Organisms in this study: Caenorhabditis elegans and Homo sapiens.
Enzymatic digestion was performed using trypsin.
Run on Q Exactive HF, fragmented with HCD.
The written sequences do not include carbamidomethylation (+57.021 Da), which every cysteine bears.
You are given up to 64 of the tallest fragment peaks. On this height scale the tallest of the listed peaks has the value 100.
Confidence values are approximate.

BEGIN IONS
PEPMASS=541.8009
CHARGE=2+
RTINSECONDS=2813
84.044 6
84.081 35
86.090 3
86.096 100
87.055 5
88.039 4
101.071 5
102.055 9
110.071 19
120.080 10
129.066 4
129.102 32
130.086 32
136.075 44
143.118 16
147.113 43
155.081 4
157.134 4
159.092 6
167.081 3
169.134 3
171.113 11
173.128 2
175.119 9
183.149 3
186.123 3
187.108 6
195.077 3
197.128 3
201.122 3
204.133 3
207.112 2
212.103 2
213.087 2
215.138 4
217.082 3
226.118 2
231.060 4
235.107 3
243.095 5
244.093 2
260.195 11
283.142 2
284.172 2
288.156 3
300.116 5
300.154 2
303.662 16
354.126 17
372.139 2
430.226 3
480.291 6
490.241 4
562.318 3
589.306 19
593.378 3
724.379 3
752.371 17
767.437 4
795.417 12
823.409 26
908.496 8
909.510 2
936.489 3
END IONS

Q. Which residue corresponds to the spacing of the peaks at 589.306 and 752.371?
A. Between the peaks lies a gap of 163.065, matching tyrosine (Y), for which the residue mass is 163.063.

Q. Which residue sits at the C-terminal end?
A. That is lysine (K).

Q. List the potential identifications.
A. RDAFVYAIK (98%)

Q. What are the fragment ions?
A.
ion	m/z
imm K-NH3	84.081
imm L/I	86.096
imm D	88.039
imm F	120.080
y1-H2O	129.102
y1-NH3	130.086
imm Y	136.075
y1	147.113
int. YA-CO	207.112
int. YA	235.107
y2	260.195
b4	490.241
b5	589.306
a6	724.379
b6	752.371
a7	795.417
b7	823.409
y8-H2O	908.496
b8	936.489